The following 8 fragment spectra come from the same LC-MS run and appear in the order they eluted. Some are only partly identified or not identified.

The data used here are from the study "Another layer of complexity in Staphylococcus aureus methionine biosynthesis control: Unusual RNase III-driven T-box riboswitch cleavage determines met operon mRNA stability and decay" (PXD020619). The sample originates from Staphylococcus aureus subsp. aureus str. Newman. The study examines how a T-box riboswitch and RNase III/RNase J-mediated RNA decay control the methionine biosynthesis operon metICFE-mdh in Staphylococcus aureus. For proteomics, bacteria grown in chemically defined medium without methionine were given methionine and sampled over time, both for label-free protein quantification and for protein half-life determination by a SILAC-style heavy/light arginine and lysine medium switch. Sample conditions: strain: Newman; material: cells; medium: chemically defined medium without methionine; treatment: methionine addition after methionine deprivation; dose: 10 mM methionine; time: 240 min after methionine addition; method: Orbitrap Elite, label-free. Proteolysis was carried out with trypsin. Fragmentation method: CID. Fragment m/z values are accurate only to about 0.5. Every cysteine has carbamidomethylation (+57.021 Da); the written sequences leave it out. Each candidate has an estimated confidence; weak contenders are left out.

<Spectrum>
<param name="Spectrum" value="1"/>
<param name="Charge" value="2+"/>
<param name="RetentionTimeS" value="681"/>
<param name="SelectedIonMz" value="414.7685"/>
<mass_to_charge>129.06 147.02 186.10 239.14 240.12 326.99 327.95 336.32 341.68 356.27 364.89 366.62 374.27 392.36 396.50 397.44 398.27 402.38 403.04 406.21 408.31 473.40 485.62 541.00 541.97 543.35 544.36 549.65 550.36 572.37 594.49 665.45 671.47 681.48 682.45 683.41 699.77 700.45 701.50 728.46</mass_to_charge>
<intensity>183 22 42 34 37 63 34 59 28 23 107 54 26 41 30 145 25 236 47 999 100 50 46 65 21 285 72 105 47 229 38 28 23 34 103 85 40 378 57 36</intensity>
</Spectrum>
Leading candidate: KQVVNLK
Match confidence: strong, 90%
Assigned peaks:
129.06,y(1)-H2O
147.02,y(1)
239.14,b(2)-H2O
240.12,b(2)-NH3
374.27,y(3)
406.21,parent-H2O++
473.40,y(4)
572.37,y(5)
665.45,b(6)-NH3
682.45,b(6)
700.45,y(6)
701.50,y(6) 13C

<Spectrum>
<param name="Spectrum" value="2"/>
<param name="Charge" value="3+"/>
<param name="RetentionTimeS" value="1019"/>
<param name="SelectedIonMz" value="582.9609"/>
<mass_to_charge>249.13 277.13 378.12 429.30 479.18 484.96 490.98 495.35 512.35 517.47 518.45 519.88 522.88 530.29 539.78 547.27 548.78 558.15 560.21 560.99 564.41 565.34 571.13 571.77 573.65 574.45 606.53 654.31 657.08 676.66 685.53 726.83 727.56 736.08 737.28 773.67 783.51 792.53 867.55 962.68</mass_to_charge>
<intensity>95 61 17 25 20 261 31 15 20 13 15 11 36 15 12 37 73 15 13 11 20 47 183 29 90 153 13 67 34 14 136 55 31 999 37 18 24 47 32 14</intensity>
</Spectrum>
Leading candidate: YLTGTDEHGQKIQEK
Match confidence: very strong, 99%
Assigned peaks:
249.13,a(2)
277.13,b(2)
548.78,y(9)++
657.08,y(11)++
685.53,y(12)++
726.83,y(13)-H2O++
736.08,y(13)++
783.51,y(14)-H2O++

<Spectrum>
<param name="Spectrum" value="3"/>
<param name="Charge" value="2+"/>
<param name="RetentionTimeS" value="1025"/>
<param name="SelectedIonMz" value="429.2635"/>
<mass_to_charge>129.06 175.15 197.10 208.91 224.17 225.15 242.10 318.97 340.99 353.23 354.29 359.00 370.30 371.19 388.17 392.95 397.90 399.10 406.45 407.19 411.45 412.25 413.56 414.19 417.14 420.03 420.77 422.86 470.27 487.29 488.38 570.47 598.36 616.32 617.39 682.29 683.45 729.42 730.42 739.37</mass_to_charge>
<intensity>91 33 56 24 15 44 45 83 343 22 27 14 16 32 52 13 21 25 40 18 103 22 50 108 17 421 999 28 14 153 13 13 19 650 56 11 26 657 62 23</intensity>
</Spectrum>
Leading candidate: KLEVNVR
Match confidence: strong, 90%
Assigned peaks:
175.15,y(1)
224.17,b(2)-H2O
225.15,b(2)-NH3
242.10,b(2)
353.23,b(3)-H2O
354.29,b(3)-NH3
388.17,y(3)
420.03,parent-H2O++
487.29,y(4)
488.38,y(4) 13C
598.36,y(5)-H2O
616.32,y(5)
617.39,y(5) 13C
683.45,b(6)
729.42,y(6)
730.42,y(6) 13C

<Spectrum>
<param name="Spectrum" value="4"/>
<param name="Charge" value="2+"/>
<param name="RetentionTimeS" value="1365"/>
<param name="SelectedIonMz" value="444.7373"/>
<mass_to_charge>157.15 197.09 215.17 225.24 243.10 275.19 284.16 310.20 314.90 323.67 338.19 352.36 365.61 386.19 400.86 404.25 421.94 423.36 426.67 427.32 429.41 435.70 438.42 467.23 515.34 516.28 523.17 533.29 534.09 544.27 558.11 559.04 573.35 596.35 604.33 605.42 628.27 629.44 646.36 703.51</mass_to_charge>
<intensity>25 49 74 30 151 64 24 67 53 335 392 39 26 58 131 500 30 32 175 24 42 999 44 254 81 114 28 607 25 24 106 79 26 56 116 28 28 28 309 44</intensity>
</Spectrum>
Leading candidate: EILEEQK
Match confidence: strong, 85%
Assigned peaks:
215.17,a(2)
225.24,b(2)-H2O
243.10,b(2)
275.19,y(2)
323.67,y(5)++
338.19,b(3)-H2O
386.19,y(3)-H2O
404.25,y(3)
435.70,parent-H2O++
467.23,b(4)-H2O
515.34,y(4)-H2O
516.28,y(4)-NH3
533.29,y(4)
596.35,b(5)-H2O
628.27,y(5)-H2O
646.36,y(5)

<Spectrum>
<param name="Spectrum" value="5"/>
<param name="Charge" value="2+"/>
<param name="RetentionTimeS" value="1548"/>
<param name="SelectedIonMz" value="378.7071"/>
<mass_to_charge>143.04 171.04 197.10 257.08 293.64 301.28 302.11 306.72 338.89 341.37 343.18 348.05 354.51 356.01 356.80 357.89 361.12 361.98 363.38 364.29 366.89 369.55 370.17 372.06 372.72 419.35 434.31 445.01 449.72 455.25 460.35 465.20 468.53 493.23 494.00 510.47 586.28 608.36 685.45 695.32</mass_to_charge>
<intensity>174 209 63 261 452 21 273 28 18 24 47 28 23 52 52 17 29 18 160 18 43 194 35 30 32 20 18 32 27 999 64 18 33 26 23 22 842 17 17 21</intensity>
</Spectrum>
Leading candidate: GLMPNPK
Match confidence: weak, 45%
Assigned peaks:
143.04,a(2)
171.04,b(2)
293.64,y(5)++
302.11,b(3)
369.55,parent-H2O++
455.25,y(4)
586.28,y(5)

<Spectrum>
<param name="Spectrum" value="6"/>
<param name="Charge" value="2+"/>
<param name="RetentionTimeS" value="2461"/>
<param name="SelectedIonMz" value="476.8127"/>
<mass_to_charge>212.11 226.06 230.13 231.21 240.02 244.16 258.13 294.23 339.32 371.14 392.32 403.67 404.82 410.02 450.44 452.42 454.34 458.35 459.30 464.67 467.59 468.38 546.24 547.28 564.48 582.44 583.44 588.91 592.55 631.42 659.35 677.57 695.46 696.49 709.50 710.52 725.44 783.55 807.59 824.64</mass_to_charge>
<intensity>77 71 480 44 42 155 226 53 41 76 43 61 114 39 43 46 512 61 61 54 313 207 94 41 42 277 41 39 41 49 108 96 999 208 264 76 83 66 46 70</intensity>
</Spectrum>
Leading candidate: unidentified

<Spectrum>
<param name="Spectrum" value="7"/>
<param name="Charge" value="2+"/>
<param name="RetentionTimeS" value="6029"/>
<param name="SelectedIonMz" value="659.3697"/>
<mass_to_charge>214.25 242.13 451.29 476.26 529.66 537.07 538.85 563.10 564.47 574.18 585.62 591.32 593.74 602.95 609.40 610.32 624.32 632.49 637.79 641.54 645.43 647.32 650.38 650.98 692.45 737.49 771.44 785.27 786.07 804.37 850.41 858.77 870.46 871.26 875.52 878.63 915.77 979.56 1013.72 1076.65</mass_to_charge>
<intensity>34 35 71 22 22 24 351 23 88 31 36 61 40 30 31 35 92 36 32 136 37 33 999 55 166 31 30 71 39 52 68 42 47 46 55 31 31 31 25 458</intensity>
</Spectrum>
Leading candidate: QLPTWQLYLR
Match confidence: strong, 95%
Assigned peaks:
214.25,a(2)
242.13,b(2)
451.29,y(3)
538.85,y(8)++
564.47,y(4)
609.40,b(5)-NH3
650.38,parent-H2O++
692.45,y(5)
737.49,b(6)-NH3
850.41,b(7)-NH3
878.63,y(6)
979.56,y(7)
1076.65,y(8)

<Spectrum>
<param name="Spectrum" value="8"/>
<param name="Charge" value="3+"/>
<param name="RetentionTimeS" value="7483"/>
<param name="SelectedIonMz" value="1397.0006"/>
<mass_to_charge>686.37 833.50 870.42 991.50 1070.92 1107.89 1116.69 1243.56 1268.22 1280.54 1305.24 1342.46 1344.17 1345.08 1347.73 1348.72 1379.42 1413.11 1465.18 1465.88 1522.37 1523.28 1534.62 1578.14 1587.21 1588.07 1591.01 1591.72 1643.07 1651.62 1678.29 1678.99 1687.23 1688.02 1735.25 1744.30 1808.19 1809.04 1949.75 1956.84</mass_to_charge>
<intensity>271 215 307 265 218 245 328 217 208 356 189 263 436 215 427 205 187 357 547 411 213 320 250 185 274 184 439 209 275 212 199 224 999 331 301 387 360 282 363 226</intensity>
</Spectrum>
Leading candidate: unknown